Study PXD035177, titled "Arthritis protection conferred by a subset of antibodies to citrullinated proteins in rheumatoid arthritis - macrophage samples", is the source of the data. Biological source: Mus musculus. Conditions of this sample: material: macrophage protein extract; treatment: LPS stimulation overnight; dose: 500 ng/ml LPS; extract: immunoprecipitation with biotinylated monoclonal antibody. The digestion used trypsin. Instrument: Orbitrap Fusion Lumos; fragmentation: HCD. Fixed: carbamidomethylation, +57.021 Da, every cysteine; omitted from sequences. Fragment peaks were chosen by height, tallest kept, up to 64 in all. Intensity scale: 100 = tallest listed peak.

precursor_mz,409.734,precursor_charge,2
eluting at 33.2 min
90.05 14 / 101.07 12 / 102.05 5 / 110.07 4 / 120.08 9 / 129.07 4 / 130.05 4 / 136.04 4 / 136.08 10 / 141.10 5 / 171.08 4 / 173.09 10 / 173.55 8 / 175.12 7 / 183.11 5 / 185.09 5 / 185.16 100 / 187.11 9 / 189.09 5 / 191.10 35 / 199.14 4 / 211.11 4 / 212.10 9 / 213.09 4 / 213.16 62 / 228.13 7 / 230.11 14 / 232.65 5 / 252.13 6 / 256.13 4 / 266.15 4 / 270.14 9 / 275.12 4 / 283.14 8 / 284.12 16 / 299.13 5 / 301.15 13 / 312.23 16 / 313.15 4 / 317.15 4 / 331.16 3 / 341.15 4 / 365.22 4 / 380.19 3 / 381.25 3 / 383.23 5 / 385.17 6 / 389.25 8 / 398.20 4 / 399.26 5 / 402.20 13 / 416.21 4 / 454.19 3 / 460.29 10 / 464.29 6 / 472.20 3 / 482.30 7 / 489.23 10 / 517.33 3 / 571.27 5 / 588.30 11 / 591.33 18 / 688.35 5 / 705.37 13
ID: LVVSTQTA [99%]
Molecular formula: C35H63N9O13; Calculated monoisotopic mass: 817.4545 Da; Cleavages seen: 6 of 7; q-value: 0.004; Protein: Albumin (ALB, P02769); Organism: Bos taurus; Precursor neutral mass: 817.453 Da; Termini: one end was not made by the enzyme; Order taken from the database: T5-Q6
Labelled peaks: 90.05: y1 +A; 191.10: y2 +T; 705.37: y7; 213.16: b2 +LV; 312.23: b3 +V; 399.26: b4 +S; 173.09: y2-18; 301.15: y3-18; 402.20: y4-18; 489.23: y5-18; 588.30: y6-18; 688.35: y7-17; 381.25: b4-18; 482.30: b5-18; 185.16: a2; 171.08: ST-18 internal; 187.11: VS internal; 189.09: ST internal; 199.14: VV internal; 212.10: TQ-18 internal; 230.11: TQ internal; 299.13: STQ-18 internal; 313.15: TQT-18 internal; 317.15: STQ internal; 331.16: TQT internal; 416.21: VSTQ internal; 101.07: imm Q